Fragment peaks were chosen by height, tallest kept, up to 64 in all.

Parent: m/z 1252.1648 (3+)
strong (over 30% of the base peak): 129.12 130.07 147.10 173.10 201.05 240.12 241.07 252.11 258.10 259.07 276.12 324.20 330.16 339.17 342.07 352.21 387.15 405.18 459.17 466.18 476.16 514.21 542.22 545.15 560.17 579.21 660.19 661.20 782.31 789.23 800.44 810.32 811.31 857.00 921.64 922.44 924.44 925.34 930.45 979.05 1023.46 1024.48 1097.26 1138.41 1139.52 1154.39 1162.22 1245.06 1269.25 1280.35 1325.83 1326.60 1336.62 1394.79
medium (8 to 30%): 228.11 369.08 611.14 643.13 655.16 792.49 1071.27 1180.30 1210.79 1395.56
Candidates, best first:
  SLEETLHNVDLS[Phospho]S[Phospho]DDELPRDEEALEDS[Phospho]AEEK, probability 0.99
Elemental formula: C144H231N38O73P3; Precursor error: -0.5 ppm; Backbone bonds with an ion: 14 of 30; Protein: Caveolae-associated protein 2 (Cavin2, Q63918); Protein positions: 192-222; Taxon: Mus musculus
Labelled peaks: 147.10 is y1, 173.10 is a2, 201.05 is b2, 276.12 is y2, 330.16 is b3, 405.18 is y3, 459.17 is b4, 476.16 is y4, 542.22 is b5-18, 560.17 is b5, 643.13 is y5, 655.16 is b6-18, 660.19 is y6-98, 661.20 is y6-98 13C, 810.32 is b7, 811.31 is b7 13C, 924.44 is b8, 925.34 is b8 13C, 1023.46 is b9, 1024.48 is b9 13C, 1071.27 is y9, 1138.41 is b10, 1139.52 is b10 13C

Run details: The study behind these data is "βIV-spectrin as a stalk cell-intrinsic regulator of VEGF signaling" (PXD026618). Source species: Mus musculus. The sample: material: endothelial cells; extract: phosphopeptide enrichment, TiO2. Tandem mass spectra were obtained on Orbitrap Fusion Lumos. Fragment m/z values are accurate only to about 0.5.